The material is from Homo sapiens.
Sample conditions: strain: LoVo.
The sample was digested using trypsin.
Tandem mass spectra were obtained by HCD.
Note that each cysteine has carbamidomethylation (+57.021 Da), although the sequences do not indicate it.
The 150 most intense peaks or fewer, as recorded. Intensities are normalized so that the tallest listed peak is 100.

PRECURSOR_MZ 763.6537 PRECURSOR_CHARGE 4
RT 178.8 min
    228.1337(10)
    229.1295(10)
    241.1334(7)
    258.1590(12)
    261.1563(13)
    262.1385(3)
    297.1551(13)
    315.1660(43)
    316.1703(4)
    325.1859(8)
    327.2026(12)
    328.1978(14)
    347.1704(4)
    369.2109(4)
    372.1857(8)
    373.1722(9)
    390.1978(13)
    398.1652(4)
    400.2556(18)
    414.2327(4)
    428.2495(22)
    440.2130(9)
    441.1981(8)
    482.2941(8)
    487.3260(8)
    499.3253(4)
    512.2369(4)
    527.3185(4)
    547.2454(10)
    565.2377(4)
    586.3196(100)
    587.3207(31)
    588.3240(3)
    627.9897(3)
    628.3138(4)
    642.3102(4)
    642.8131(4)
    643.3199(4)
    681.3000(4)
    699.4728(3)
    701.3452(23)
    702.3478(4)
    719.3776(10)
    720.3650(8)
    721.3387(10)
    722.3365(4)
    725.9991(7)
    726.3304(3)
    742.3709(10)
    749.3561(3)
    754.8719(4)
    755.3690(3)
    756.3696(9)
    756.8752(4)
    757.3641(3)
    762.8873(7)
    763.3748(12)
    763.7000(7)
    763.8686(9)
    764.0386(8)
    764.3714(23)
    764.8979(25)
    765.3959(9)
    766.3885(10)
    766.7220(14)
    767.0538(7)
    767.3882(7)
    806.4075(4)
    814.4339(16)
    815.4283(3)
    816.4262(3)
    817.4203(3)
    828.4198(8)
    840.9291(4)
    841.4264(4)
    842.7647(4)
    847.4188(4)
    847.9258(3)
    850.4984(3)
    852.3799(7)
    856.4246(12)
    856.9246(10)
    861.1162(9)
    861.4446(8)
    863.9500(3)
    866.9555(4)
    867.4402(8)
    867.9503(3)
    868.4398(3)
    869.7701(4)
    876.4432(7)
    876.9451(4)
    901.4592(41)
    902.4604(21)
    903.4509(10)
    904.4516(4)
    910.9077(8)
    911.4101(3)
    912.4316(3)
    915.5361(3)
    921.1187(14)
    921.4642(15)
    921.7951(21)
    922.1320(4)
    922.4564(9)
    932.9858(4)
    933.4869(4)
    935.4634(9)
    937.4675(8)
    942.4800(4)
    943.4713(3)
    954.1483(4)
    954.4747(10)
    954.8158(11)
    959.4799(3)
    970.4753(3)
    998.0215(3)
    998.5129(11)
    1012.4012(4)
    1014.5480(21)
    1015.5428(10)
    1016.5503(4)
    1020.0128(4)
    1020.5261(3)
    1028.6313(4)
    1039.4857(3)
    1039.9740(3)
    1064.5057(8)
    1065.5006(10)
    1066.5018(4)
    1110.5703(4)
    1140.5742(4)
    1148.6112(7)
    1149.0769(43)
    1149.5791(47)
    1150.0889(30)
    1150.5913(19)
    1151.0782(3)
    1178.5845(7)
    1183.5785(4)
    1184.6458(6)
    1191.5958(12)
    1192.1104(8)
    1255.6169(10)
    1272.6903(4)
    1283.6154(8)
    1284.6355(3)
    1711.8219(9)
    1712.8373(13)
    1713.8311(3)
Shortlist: {"LSNLVGK(carb)PSENHPLHNSGLLSLDPVQDK": "90%"}
Calculated mass: 3050.5785 Da
Share of listed intensity explained: 49%
Backbone bonds with an ion: 13 of 27
From protein: Mediator of RNA polymerase II transcription subunit 27 (MED27, Q6P2C8)
Position in protein: 73-100
Organism: Homo sapiens
Interpreted peaks: 228.1337: int(NL), 229.1295: int(GK(carb)), 262.1385: y2, 297.1551: b3-H2O, 315.1660: b3, 316.1703: b3 13C, 325.1859: int(PVQ), 327.2026: int(NLV), 328.1978: int(VGK(carb)), 372.1857: y3-H2O, 373.1722: y3-NH3, 390.1978: y3, 400.2556: a4, 414.2327: int(SNLV), 428.2495: b4, 440.2130: int(DPVQ), 499.3253: a5, 527.3185: b5, 565.2377: int(PSENH), 586.3196: y5, 587.3207: y5 13C, 588.3240: y5 13C2, 701.3452: y6, 702.3478: y6 13C, 766.3885: y21 3+, 766.7220: y21 3+ 13C, 767.0538: y21 3+ 13C2, 767.3882: y21 3+ 13C3, 814.4339: y7, 866.9555: y16 2+, 901.4592: y8, 902.4604: y8 13C, 954.4747: b18-NH3 2+, 1014.5480: y9, 1015.5428: y9 13C, 1016.5503: y9 13C2, 1110.5703: b21-H2O 2+, 1140.5742: y21-NH3 2+, 1149.0769: y21 2+, 1149.5791: y21 2+ 13C, 1150.0889: y21 2+ 13C2, 1150.5913: y21 2+ 13C3, 1184.6458: y11